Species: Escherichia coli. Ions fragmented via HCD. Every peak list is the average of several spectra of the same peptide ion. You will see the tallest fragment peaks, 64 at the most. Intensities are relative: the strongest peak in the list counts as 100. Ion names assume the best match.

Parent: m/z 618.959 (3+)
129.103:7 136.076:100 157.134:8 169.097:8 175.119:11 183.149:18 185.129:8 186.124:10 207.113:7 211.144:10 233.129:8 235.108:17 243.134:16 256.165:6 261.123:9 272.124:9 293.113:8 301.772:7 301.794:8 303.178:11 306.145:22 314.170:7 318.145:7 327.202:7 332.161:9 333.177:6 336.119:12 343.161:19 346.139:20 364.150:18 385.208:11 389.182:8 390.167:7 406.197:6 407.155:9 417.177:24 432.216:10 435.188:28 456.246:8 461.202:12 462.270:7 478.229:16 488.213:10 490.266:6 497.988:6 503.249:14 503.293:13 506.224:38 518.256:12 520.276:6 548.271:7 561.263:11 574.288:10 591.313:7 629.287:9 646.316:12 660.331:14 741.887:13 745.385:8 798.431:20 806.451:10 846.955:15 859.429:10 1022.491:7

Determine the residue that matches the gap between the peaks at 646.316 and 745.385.
Observed difference: 99.069. Matching residue: valine (V). Residue mass: 99.068.

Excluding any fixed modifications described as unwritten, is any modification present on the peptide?
Nope.

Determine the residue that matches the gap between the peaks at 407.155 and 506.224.
Observed difference: 99.069. Matching residue: valine (V). Residue mass: 99.068.

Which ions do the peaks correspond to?
333.177 = y3, 518.256 = y5, 646.316 = y6, 745.385 = y7, 859.429 = y8, 1022.491 = y9, 336.119 = b3, 407.155 = b4, 506.224 = b5, 129.103 = y1-18, 629.287 = y6-17, 488.213 = b5-18, 478.229 = a5, 136.076 = Y immonium

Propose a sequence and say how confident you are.
GDYAVNVNYNVQNAGEK
Confidence: 99%